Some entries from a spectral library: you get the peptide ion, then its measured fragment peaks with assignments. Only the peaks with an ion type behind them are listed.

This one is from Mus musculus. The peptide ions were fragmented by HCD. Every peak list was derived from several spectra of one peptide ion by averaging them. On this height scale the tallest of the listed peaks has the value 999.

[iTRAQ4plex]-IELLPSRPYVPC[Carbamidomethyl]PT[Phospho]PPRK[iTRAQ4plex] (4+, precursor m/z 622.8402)
| 102.055 | 26 | = imm. E
| 136.076 | 23 | = imm. Y
| 145.108 | 121 | = whole tag
| 215.139 | 54 | = EL-CO internal
| 230.096 | 41 | = PC[Carbamidomethyl]-CO internal
| 230.198 | 39 | = a1
| 233.127 | 34 | = PY-CO internal
| 243.134 | 92 | = EL internal
| 258.091 | 67 | = PC[Carbamidomethyl] internal
| 258.193 | 54 | = b1
| 261.124 | 58 | = PY internal
| 291.216 | 117 | = y1
| 312.701 | 42 | = y4-NH3++
| 321.214 | 390 | = y4++
| 341.192 | 28 | = PSR internal
| 356.216 | 32 | = ELL internal
| 387.236 | 70 | = b2
| 411.259 | 36 | = y6-H3PO4++
| 477.301 | 78 | = b7++
| 500.321 | 134 | = b3
| 527.345 | 42 | = y3-NH3
| 539.800 | 113 | = y8-H3PO4++
| 544.370 | 23 | = y3
| 589.335 | 24 | = y9-H3PO4++
| 598.346 | 959 | = precursor-H3PO4++++
| 598.596 | 999 | = precursor-H3PO4++++ iso1
| 607.353 | 49 | = b9++
| 613.403 | 90 | = b4
| 641.423 | 54 | = y4
| 656.891 | 78 | = b10++
| 700.381 | 26 | = PSRPYV internal
| 719.394 | 31 | = y11-H3PO4++
| 785.440 | 29 | = b12++
| 821.511 | 91 | = y6-H3PO4
| 889.485 | 104 | = y14-H3PO4++
| 1002.566 | 33 | = y16-H3PO4++
| 1078.600 | 61 | = y8-H3PO4
Reliability: 0.99